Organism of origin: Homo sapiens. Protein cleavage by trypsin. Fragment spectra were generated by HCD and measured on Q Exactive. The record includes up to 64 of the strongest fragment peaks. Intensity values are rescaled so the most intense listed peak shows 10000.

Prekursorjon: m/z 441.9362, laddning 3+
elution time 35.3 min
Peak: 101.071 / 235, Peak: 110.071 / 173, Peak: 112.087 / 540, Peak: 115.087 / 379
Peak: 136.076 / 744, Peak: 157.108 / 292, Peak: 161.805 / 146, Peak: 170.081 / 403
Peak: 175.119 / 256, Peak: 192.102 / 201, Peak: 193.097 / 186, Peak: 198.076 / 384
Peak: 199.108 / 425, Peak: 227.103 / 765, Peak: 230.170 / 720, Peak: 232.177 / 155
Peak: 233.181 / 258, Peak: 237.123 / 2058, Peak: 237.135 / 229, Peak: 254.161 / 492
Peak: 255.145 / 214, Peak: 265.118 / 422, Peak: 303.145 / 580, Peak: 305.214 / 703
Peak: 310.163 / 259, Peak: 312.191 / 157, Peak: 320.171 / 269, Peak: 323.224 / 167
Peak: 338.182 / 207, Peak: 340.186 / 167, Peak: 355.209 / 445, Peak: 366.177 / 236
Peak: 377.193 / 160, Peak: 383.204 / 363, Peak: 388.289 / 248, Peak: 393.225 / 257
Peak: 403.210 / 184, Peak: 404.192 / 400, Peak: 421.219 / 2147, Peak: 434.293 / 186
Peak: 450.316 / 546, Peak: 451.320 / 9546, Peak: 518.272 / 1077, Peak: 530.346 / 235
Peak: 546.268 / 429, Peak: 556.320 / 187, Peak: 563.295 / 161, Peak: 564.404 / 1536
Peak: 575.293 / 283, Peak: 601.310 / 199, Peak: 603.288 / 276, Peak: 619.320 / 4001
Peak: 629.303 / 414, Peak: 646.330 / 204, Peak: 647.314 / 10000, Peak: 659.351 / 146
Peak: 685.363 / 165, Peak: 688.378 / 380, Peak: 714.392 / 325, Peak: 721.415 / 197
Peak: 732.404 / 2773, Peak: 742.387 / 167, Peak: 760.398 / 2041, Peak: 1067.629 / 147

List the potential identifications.
TYRPELIK(tmtpro)
Est. probability: 99%

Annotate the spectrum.
y1 451.320; y2 564.404; y6^2+ 530.346; b2 265.118; b3 421.219; b4 518.272; b5 647.314; b6 760.398; y1-NH3 434.293; b3-H2O 403.210; b3-NH3 404.192; b5-H2O 629.303; b6-H2O 742.387; a2 237.123; a3 393.225; a5 619.320; a6 732.404; internal PE-CO 199.108; internal PE 227.103; internal RP 254.161; internal YR 320.171; internal PEL 340.186; internal RPE 383.204; internal YRPE 546.268; R-NH3 immonium 112.087; Y immonium 136.076; intact tag 305.214

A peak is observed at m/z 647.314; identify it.
The identity of the m/z 647.314 peak is b5: the first 5 residues (TYRPE), charge 1+.

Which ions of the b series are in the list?
b2, b3, b4, b5 and b6.

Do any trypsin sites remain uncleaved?
No missed sites.

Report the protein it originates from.
D-aminoacyl-tRNA deacylase 1 (DTD1, Q8TEA8), residues 116 to 123.